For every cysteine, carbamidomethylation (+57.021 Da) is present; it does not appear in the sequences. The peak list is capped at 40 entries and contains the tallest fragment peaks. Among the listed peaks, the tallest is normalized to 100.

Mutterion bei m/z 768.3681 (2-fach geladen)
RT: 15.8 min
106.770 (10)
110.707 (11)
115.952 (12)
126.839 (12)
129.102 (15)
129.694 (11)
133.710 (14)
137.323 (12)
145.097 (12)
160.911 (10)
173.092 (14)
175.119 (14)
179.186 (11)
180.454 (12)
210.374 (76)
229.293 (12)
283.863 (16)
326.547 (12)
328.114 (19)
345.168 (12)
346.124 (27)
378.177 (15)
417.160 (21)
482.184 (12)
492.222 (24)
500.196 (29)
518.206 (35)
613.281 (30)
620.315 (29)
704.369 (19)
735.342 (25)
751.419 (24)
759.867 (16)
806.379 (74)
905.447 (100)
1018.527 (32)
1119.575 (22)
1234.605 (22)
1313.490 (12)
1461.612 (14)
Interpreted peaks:
y8	905.45
y7	806.38
b5	518.21
y9	1018.53
b6-H2O	613.28
b5-H2O	500.20
y5	620.32
internal TED	346.12
y6	735.34
y4	492.22
y11	1234.61
y10	1119.58
b4	417.16
internal TED-H2O	328.11
y3	378.18
y1-H2O	129.10
b2	173.09
a2	145.10
Top candidate: ATEDTIVADKNCAK (fairly confident)
Modifications: only the fixed ones
Monoisotopic mass: 1534.7297 Da
Explained intensity: 61%
Backbone bonds with an ion: 10 of 13
From protein: Proteasome subunit beta (LOC116296187, A0A6P8I530)

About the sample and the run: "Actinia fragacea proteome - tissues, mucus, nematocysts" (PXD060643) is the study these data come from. Sample source (organism): Actinia fragacea. Conditions of this sample: material: nematocysts; extract: SDT buffer protein extract, trypsin digest. The digest was prepared with trypsin. MS used: Q Exactive HF.